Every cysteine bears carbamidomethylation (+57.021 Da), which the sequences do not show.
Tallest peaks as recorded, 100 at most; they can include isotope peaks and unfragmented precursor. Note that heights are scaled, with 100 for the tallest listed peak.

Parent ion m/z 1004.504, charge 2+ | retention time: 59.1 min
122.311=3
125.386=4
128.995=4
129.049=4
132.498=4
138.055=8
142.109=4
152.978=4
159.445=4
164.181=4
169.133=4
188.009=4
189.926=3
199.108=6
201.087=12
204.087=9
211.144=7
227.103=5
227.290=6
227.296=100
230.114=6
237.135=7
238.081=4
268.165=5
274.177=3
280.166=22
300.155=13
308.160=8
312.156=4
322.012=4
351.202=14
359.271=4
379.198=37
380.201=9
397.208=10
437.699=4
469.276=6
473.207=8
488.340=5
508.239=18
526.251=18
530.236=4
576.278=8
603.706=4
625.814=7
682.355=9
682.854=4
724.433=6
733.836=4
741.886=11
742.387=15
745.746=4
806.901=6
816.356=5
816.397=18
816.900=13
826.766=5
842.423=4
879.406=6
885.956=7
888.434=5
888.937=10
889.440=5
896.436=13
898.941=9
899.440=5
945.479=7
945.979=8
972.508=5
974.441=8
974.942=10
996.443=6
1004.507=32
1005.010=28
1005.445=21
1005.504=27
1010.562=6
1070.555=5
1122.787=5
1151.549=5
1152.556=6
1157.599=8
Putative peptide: EPVAEPDIM[Oxidation]ATNGVVHVIT, probability 0.90
Modified residues: oxidation on M9 | Molecular formula: C87H142N22O30S | Theoretical neutral mass: 2006.9983 Da | Share of listed intensity explained: 39% | Observed mass: 2006.993 Da | Peptide ends: one end was not made by the enzyme
Ion assignments:
b4-H2O 379.198
precursor++ 1004.507
precursor++ M+1 1005.010
precursor++ M+2 1005.504
b5-H2O 508.239
b5 526.251
y14++ M+1 742.387
internal VAE 300.155
y14++ 741.886
b4 397.208
b17++ M+1 888.937
b4-H2O M+1 380.201
b3-H2O 308.160
y11 1157.599
internal PDIM[Oxidation] 473.207
y7 724.433
y10 1010.562
y4 469.276
a2 199.108
b2 227.103
internal PVA 268.165
b17++ 888.434
precursor-CH4SO++ 972.508
b17++ M+2 889.440

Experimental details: In terms of species, the sample is from Homo sapiens. Digestion protease: trypsin. Acquisition details: instrument Orbitrap Exploris 480, fragmentation HCD.